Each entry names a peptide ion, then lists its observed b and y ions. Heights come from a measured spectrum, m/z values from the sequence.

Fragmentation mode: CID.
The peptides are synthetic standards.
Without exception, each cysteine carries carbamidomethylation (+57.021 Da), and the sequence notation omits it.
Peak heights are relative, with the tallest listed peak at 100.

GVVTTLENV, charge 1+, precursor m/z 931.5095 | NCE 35
357.213=4 = b(4)
361.172=3 = y(3)
458.261=13 = b(5)
474.256=11 = y(4)
571.345=60 = b(6)
575.304=20 = y(5)
676.351=53 = y(6)
700.388=91 = b(7)
775.420=22 = y(7)
814.430=100 = b(8)

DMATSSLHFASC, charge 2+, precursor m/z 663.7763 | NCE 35
247.075=9 = b(2)
266.081=44 = y(2)
318.112=10 = b(3)
337.118=3 = y(3)
411.184=1 = y(7)^2
419.159=13 = b(4)
422.187=2 = b(8)^2
454.700=6 = y(8)^2
484.186=12 = y(4)
495.721=2 = b(9)^2
505.224=2 = y(9)^2
506.192=6 = b(5)
531.240=2 = b(10)^2
540.743=17 = y(10)^2
574.756=10 = b(11)^2
593.224=7 = b(6)
606.263=41 = y(11)^2
621.245=28 = y(5)
706.308=8 = b(7)
734.329=16 = y(6)
821.361=24 = y(7)
843.367=21 = b(8)
908.393=42 = y(8)
990.435=8 = b(9)
1009.441=29 = y(9)
1061.472=100 = b(10)
1080.478=17 = y(10)
1148.504=41 = b(11)

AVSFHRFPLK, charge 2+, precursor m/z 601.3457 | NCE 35
258.145=9 = b(3)
260.197=8 = y(2)
330.713=22 = y(5)^2
357.250=22 = y(3)
399.243=14 = y(6)^2
405.213=5 = b(4)
423.224=12 = b(7)^2
471.751=20 = b(8)^2
472.777=24 = y(7)^2
504.318=16 = y(4)
516.293=100 = y(8)^2
528.293=68 = b(9)^2
542.272=14 = b(5)
565.827=19 = y(9)^2
660.419=26 = y(5)
698.373=27 = b(6)
797.478=27 = y(6)
845.442=36 = b(7)
942.494=8 = b(8)
944.547=8 = y(7)
1031.578=20 = y(8)
1055.578=31 = b(9)

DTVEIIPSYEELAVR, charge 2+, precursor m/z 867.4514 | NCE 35
445.193=1 = b(4)
558.277=8 = b(5)
671.361=18 = b(6)
716.394=2 = y(6)
966.489=2 = y(8)
1063.542=100 = y(9)
1176.626=13 = y(10)

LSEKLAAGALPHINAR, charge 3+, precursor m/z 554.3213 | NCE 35
175.119=2 = y(1)
201.123=3 = b(2)
229.634=1 = b(4)^2
305.675=18 = y(5)^2
330.166=3 = b(3)
354.201=65 = y(6)^2
360.199=9 = y(3)
385.724=4 = b(8)^2
410.743=8 = y(7)^2
421.243=5 = b(9)^2
446.262=4 = y(8)^2
458.261=5 = b(4)
473.283=31 = y(4)
474.772=19 = y(9)^2
477.785=6 = b(10)^2
510.291=24 = y(10)^2
526.311=13 = b(11)^2
545.809=45 = y(11)^2
571.345=9 = b(5)
594.840=7 = b(12)^2
602.352=35 = y(12)^2
610.342=17 = y(5)
642.382=9 = b(6)
651.382=7 = b(13)^2
666.399=20 = y(13)^2
707.395=100 = y(6)
708.404=32 = b(14)^2
713.419=8 = b(7)
730.920=12 = y(14)^2
743.922=5 = b(15)^2
770.441=5 = b(8)
774.436=10 = y(15)^2
820.479=6 = y(7)
841.478=33 = b(9)
891.516=2 = y(8)
948.537=2 = y(9)
954.562=24 = b(10)
1019.574=1 = y(10)

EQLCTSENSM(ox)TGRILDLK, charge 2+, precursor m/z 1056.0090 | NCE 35
371.193=2 = b(3)
375.224=5 = y(3)
488.308=9 = y(4)
601.392=5 = y(5)
632.271=3 = b(5)
719.303=2 = b(6)
740.377=3 = y(13)^2
755.817=2 = b(13)^2
757.493=3 = y(6)
790.901=3 = y(14)^2
812.359=7 = b(14)^2
814.515=10 = y(7)
848.345=3 = b(7)
868.901=7 = b(15)^2
870.916=16 = y(15)^2
915.562=10 = y(8)
926.414=38 = b(16)^2
927.458=24 = y(16)^2
962.388=5 = b(8)
982.956=28 = b(17)^2
991.488=22 = y(17)^2
1049.420=3 = b(9)
1062.598=3 = y(9)
1149.630=7 = y(10)
1196.456=3 = b(10)
1263.673=14 = y(11)
1354.525=2 = b(12)
1392.715=7 = y(12)
1479.747=10 = y(13)
1510.626=5 = b(13)
1580.795=5 = y(14)
1623.710=5 = b(14)
1736.794=12 = b(15)
1740.825=3 = y(15)
1851.821=100 = b(16)
1853.910=10 = y(16)
1964.905=2 = b(17)

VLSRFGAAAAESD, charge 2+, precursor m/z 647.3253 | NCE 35
213.160=4 = b(2)
221.077=26 = y(2)
300.192=2 = b(3)
350.119=12 = y(3)
401.732=1 = b(8)^2
421.157=23 = y(4)
437.251=11 = b(9)^2
456.293=14 = b(4)
472.769=14 = b(10)^2
492.194=23 = y(5)
537.291=57 = b(11)^2
541.249=12 = y(11)^2
563.231=22 = y(6)
580.807=82 = b(12)^2
597.791=4 = y(12)^2
603.361=12 = b(5)
634.268=5 = y(7)
660.383=10 = b(6)
691.289=7 = y(8)
731.420=34 = b(7)
802.457=57 = b(8)
838.358=32 = y(9)
873.494=100 = b(9)
944.531=78 = b(10)
994.459=3 = y(10)
1073.574=73 = b(11)
1081.491=27 = y(11)

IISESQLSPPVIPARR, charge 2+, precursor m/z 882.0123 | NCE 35
314.207=3 = b(3)
331.220=2 = y(2)
402.257=2 = y(3)
443.250=3 = b(4)
453.288=8 = y(8)^2
496.804=5 = y(9)^2
499.310=15 = y(4)
530.282=4 = b(5)
553.346=5 = y(10)^2
612.394=9 = y(5)
617.375=5 = y(11)^2
658.341=10 = b(6)
660.891=100 = y(12)^2
711.462=8 = y(6)
725.412=12 = y(13)^2
768.928=26 = y(14)^2
771.425=9 = b(7)
794.956=7 = b(15)^2
808.515=14 = y(7)
825.470=10 = y(15)^2
858.457=18 = b(8)
905.568=32 = y(8)
955.509=3 = b(9)
992.600=17 = y(9)
1052.562=1 = b(10)
1105.684=10 = y(10)
1151.631=5 = b(11)
1233.743=2 = y(11)
1264.715=6 = b(12)
1320.775=1 = y(12)
1361.767=2 = b(13)
1432.805=2 = b(14)
1449.817=1 = y(13)
1588.906=30 = b(15)